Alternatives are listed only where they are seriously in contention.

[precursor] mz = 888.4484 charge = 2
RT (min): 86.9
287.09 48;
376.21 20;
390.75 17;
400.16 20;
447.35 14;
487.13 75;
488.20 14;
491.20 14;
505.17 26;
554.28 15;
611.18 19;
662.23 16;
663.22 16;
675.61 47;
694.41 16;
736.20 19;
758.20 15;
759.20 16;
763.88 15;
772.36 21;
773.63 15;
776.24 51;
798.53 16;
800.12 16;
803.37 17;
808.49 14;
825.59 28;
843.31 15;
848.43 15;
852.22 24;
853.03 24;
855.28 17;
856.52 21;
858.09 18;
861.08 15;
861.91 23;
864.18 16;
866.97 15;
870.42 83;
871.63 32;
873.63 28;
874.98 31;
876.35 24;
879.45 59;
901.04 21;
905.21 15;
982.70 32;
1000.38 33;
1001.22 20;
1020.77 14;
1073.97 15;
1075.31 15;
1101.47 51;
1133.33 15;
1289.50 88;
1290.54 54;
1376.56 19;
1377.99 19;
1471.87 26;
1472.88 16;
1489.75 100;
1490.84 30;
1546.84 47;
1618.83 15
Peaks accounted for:
y3	287.09
y4	400.16
y5	487.13
y5 M+1	488.20
y8-H2O	758.20
y8-NH3	759.20
b4	772.36
y8	776.24
y9	874.98
p-H2O^2	879.45
b6	1000.38
b6 M+1	1001.22
b7	1101.47
y11	1133.33
b9	1289.50
b9 M+1	1290.54
b10	1376.56
b11	1489.75
b11 M+1	1490.84
b12	1546.84
Putative IDs: {"(+229.16)-NWIEEVTGMSIGPN": "secure, 99%"}
Precursor mass error: +3.4 ppm
Bond coverage: 9 of 13
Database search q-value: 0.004
From protein: Calponin-3 (CNN3, Q15417)
Position in protein: 34-47
Protein's organism: Homo sapiens
Termini: one end was not made by the enzyme
Residues the ladder does not order: N1-I3, G8-M9, P13-N14

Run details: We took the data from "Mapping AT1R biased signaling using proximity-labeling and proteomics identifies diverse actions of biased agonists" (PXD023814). The biological material was derived from Homo sapiens. Conditions of this sample: material: cells (streptavidin-enriched proximity-labeled proteins); genotype: doxycycline-inducible AT1R-APEX overexpression; extract: biotin-streptavidin enrichment; method: TMT multiplexed labeling, Orbitrap. enzyme=trypsin. The peptide ions were fragmented by CID. Fragment masses are of low resolution, good to about 0.5 m/z.